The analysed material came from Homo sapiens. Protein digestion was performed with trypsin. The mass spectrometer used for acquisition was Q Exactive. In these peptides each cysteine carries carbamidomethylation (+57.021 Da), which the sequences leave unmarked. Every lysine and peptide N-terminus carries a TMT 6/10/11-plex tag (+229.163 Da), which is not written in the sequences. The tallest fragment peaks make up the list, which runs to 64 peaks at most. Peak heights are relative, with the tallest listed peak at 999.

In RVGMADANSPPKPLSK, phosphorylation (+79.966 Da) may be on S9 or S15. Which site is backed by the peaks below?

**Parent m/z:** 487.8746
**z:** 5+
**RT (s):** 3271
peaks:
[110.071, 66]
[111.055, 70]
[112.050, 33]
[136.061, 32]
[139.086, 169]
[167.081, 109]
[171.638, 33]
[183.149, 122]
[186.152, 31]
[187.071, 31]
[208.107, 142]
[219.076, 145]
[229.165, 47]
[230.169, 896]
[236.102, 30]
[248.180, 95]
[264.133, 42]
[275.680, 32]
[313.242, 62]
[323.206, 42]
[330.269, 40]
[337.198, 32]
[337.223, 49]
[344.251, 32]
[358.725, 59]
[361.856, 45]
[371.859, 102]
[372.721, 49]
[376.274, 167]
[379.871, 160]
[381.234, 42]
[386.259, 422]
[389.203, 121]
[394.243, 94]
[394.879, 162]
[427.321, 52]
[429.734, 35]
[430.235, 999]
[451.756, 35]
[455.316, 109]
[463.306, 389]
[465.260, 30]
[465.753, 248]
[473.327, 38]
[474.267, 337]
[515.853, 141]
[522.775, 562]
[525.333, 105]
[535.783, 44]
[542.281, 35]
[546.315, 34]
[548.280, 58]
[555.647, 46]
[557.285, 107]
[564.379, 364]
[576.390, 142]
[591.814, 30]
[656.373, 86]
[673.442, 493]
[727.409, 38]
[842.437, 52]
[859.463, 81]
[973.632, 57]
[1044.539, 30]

S9, not S15, is consistent with y2 at 463.306, y6++ at 564.379 and y4 at 673.442. The modification is placed on S9, which gives RVGMADANS[Phospho]PPKPLSK.

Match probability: 99%
Ions assigned: internal-AD 187.07; whole tag 230.17; y4++ 337.22; b5++ 372.72; y1 376.27; internal-PK-CO 427.32; b6++ 430.24; internal-PK 455.32; y2 463.31; b7++ 465.75; y5++ 515.85; b8++ 522.78; b3-NH3 525.33; b9-H3PO4++ 557.29; y6++ 564.38; y3 576.39; b4-NH3 656.37; y4 673.44; b5-NH3 727.41; b6-NH3 842.44; b6 859.46; b8 1044.54